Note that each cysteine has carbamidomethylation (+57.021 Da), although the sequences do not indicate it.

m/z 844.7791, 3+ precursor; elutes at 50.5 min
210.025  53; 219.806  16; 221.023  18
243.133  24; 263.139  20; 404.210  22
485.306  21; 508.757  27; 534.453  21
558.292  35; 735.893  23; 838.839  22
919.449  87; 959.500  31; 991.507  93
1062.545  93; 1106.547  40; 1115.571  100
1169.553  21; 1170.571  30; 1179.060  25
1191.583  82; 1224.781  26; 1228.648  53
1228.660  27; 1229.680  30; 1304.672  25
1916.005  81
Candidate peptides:
- AQAEKYEVPVIIEAFPETLAGEK: 90%
Chemical formula: C116H182N26O37
Error: -0.2 ppm
Intensity explained: 56%
Bonds covered: 8 of 22
Measured neutral mass: 2531.315 Da
Annotation:
210.025  53 "none"; 219.806  16 "none"; 221.023  18 "none"
243.133  24 "internal IE"; 263.139  20 "none"; 404.210  22 "y4"
485.306  21 "none"; 508.757  27 "b9²⁺"; 534.453  21 "none"
558.292  35 "b10²⁺"; 735.893  23 "b13²⁺"; 838.839  22 "none"
919.449  87 "b8"; 959.500  31 "none"; 991.507  93 "y9"
1062.545  93 "y10"; 1106.547  40 "none"; 1115.571  100 "b10"
1169.553  21 "none"; 1170.571  30 "none"; 1179.060  25 "none"
1191.583  82 "y11"; 1224.781  26 "none"; 1228.648  53 "none"
1228.660  27 "b11"; 1229.680  30 "none"; 1304.672  25 "y12"
1916.005  81 "none"

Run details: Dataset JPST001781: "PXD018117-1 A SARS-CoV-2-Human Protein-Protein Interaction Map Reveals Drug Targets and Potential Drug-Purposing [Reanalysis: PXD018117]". Digested with trypsin. Instrument | Q Exactive Plus.